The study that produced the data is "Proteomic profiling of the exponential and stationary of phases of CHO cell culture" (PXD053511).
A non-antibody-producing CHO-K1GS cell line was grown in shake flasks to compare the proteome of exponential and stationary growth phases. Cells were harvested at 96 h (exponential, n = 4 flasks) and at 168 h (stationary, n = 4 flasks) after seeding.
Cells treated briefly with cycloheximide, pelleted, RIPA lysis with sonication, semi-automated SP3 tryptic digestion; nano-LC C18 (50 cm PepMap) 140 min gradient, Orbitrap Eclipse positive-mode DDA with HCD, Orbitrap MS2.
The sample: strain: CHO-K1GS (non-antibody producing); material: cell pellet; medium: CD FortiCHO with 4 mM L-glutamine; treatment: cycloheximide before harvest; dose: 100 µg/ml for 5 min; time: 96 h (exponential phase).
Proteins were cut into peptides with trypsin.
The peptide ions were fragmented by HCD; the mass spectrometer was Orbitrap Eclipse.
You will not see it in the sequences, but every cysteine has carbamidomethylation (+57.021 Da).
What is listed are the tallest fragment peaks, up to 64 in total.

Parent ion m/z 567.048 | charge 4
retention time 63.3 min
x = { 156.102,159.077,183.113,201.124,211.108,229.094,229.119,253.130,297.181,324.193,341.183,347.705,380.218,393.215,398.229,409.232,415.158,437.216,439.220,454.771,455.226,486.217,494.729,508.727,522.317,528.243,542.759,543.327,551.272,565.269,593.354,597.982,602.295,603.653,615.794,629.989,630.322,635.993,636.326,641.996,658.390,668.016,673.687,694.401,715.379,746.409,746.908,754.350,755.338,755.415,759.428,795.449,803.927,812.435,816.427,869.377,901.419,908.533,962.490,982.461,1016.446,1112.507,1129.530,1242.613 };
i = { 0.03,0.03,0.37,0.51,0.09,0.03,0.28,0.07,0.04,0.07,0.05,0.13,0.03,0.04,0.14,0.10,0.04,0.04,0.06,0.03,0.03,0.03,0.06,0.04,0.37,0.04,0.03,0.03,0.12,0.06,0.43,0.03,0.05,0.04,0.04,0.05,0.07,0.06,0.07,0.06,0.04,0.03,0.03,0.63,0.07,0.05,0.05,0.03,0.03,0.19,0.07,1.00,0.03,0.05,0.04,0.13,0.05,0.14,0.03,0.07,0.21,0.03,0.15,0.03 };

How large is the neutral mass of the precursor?
Multiplying (m/z − 1.00728) by 4 gives a neutral mass of 2264.163 Da.

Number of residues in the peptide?
20 residues long.

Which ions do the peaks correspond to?
y2 +PH 253.13, y3 +R 409.23, y4 +I 522.32, y5 +A 593.35, y5^2 297.18, y6 +T 694.40, y6^2 347.71, y7 +T 795.45, y7^2 398.23, y8 +L 908.53, y8^2 454.77, y13^2 755.42, y14^2 +N 812.44, y16^3 +AN 603.65, y17^2 +D 962.49, y17^3 642.00, b2 +EV 229.12, y13-H2O^2 746.41, y13-NH3^2 746.91, y14-NH3^2 803.93, b2-H2O 211.11, b3-H2O 324.19, b4-H2O 439.22, a2 201.12, int. NN 229.09, int. PDK 341.18, int. DANN 415.16, int. NPDK 455.23, int. PDKNF 602.30, int. PDKNFL 715.38

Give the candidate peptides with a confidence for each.
EVLDANNPDKNFLTTAIRPH
Probability: 99%

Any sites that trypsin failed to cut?
1 found, after K10.

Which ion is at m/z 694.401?
Identity of m/z 694.401: y6 - the last 6 residues (TAIRPH), charge 1+.